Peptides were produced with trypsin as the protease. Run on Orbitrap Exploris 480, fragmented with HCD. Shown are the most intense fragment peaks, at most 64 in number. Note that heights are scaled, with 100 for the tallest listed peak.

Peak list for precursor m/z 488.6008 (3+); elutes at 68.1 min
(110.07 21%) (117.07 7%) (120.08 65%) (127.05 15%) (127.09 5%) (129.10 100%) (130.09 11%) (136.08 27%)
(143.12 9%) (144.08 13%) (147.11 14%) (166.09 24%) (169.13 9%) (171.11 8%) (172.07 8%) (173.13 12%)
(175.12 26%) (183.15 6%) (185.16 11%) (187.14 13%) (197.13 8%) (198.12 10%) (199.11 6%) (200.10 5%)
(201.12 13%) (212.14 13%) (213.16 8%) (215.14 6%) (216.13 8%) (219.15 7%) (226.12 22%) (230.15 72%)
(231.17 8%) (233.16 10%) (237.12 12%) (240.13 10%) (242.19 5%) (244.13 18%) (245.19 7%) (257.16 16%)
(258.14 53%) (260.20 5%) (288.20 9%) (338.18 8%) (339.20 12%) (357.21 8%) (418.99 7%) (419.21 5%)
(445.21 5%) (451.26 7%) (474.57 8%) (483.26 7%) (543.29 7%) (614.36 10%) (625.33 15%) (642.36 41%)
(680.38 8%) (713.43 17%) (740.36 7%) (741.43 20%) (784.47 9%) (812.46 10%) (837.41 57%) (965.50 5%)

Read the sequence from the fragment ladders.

Neutral mass 1462.781 Da (precursor m/z 488.6008, 3+).

Start at 19.018 (water plus a proton) and follow the y series from the C-terminus:
y1 175.12: +156.10 = R
y2 338.18: +163.06 = Y
y3 451.26: +113.08 = L/I
y5 625.33: +174.07 = maybe S + S
y6 740.36: +115.03 = D
y7 837.41: +97.05 = P
y8 965.50: +128.09 = K
Final y -> MH+: 498.29 = an unread stretch

Result: {498.29}KPD{174.07}LYR, incomplete where a mass is shown. Leu and Ile weigh the same, so both are written L.

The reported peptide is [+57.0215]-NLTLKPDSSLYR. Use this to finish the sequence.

498.29 = [+57.0215]-NLTL (calculated 498.280)
174.07 = SS (calculated 174.064)
Its calculated mass is 1462.778 Da, and the precursor gives 1462.781.

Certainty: highly likely, 85%
Peak annotations: {"y1": 175.12, "y2": 338.18, "y3": 451.26, "y5": 625.33, "y6": 740.36, "y7": 837.41, "y7++": 419.21, "y8": 965.50, "y8++": 483.26, "b1": 172.07, "a1": 144.08, "a2": 257.16, "imm Y": 136.08}